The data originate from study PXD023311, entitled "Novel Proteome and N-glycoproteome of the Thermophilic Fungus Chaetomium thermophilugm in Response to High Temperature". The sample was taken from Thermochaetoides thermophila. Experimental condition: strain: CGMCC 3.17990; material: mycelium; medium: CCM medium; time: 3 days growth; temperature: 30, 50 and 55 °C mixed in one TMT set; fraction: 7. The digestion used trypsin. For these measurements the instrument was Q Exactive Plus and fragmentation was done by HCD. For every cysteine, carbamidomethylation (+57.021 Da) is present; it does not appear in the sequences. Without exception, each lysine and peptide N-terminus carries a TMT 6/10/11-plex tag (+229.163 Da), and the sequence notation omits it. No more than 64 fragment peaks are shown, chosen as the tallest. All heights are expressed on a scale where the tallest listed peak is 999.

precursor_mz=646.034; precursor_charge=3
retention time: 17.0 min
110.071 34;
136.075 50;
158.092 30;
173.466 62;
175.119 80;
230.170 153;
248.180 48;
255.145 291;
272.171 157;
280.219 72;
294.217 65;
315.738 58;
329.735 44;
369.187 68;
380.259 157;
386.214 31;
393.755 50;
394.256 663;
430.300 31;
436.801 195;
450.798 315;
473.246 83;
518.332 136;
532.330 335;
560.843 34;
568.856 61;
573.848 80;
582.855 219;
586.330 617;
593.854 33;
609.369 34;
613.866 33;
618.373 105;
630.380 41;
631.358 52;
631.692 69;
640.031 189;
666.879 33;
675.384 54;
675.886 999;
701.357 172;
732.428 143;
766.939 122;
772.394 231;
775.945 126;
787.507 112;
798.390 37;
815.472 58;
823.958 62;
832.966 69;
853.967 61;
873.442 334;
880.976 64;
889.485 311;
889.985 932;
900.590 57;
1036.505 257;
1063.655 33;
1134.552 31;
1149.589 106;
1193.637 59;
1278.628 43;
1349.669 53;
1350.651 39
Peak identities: 175.119 = y1 +R, 272.171 = y2 +P, 386.214 = y3 +N, 473.246 = y4 +S, 586.330 = y5 +L, 701.357 = y6 +D, 772.394 = y7 +A, 873.442 = y8 +T, 1036.505 = y9 +Y, 1149.589 = y10 +I, 1278.628 = y11 +E, 1349.669 = y12 +A, 294.217 = b1++ +K, 329.735 = b2++ +A, 787.507 = b3 +E, 394.256 = b3++, 900.590 = b4 +I, 450.798 = b4++, 1063.655 = b5 +Y, 532.330 = b5++, 582.855 = b6++ +T, 618.373 = b7++ +A, 675.886 = b8++ +D, 732.428 = b9++ +L, 775.945 = b10++ +S, 832.966 = b11++ +N, 158.092 = y1-NH3, 255.145 = y2-NH3, 369.187 = y3-NH3, 573.848 = b6-H2O++, 609.369 = b7-H2O++, 666.879 = b8-H2O++, 766.939 = b10-H2O++, 823.958 = b11-H2O++, 640.031 = precursor-H2O+++, 136.075 = imm. Y, 230.170 = whole tag
Likeliest peptide: KAEIYTADLSNPR - 0.99
Molecular formula: C80[13C]8H144N20[15N]2O26 | Protein: 2-deoxy-D-gluconate 3-dehydrogenase-like protein (CTHT_0011470, G0S0W4) | Position in protein: 64-76 | Organism: Chaetomium thermophilum | Neutral mass: 1935.080 Da | Order not fixed by the main ion series: none